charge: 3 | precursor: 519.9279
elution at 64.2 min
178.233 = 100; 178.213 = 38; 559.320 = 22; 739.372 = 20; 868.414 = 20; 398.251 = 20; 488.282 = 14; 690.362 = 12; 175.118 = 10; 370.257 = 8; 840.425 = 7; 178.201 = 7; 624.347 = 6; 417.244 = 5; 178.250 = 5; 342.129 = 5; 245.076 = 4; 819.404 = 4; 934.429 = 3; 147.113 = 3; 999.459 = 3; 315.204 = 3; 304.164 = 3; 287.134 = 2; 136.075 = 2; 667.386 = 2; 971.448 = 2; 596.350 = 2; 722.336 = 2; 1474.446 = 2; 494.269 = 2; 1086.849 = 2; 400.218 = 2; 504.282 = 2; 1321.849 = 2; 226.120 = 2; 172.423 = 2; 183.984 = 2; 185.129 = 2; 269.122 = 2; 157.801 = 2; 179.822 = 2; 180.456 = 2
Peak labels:
y1	175.118
AL internal	185.129
ED internal	245.076
y2-NH3	287.134
y2	304.164
PED internal	342.129
a4	370.257
b4	398.251
y3-NH3	400.218
y3	417.244
y4	488.282
y5	559.320
a6	596.350
b6	624.347
y6	690.362
b7-NH3	722.336
b7	739.372
y7	819.404
a8	840.425
b8	868.414
y8	934.429
b9	999.459
Likeliest peptide: RAGLPEDEMAALER
Estimated confidence: 0.99
Also possible: none
PTMs: none
Formula: C64H108N20O23S
Calculated mass: 1556.7617 Da
Cleavages seen: 9 of 13
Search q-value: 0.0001

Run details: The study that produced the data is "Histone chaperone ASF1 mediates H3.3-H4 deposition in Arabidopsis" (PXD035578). Taxon: Arabidopsis thaliana. Sample details: strain: Col-0; method: IP-MS, 140 min gradient, Orbitrap. The enzyme used for digestion was trypsin. MS2 fragmentation method: HCD.